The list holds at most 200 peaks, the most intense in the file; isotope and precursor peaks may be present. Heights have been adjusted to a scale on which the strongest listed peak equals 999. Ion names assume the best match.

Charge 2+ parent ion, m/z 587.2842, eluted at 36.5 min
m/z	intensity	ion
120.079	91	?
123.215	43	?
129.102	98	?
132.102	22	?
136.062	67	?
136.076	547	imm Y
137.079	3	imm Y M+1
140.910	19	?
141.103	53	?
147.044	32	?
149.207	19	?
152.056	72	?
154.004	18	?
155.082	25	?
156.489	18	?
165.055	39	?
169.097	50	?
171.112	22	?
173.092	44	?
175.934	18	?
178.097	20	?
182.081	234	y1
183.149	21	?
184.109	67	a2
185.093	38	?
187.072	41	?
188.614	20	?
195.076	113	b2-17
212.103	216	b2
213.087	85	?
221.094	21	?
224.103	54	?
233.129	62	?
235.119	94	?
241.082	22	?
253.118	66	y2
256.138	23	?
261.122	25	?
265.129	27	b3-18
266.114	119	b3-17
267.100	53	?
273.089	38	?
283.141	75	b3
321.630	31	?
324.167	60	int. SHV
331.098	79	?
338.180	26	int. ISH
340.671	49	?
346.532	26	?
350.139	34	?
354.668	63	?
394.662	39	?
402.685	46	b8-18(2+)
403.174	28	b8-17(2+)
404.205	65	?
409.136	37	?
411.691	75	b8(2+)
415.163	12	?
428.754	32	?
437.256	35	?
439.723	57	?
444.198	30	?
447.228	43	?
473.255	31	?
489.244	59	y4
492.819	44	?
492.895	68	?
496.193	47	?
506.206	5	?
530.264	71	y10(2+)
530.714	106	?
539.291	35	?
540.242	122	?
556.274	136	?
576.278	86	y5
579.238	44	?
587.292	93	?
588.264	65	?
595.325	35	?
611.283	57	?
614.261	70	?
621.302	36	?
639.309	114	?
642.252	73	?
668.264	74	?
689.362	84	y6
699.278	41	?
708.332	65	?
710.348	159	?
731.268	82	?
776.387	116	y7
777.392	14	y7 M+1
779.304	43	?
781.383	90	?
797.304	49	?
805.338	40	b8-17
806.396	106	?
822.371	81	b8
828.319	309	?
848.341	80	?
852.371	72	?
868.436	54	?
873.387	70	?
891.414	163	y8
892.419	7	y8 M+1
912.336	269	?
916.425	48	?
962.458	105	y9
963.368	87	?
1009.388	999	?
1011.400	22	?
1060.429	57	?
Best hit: NPADSISHVAY
Match confidence: 99%
Not ruled out: none close
Modified residues: none; Bond coverage: 10 of 10; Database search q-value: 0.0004; Taxon: Homo sapiens; Neutral mass: 1172.554 Da; Order not fixed by the main ion series: none

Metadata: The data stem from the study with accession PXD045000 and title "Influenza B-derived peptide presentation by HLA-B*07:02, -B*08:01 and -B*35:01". Sample species: Homo sapiens. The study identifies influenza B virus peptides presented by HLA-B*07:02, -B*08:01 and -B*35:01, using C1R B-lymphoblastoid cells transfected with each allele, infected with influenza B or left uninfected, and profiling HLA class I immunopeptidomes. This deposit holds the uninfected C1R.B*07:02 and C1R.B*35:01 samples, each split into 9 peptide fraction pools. Digestion: none; peptides measured without protease treatment. Analysis was carried out on Q Exactive.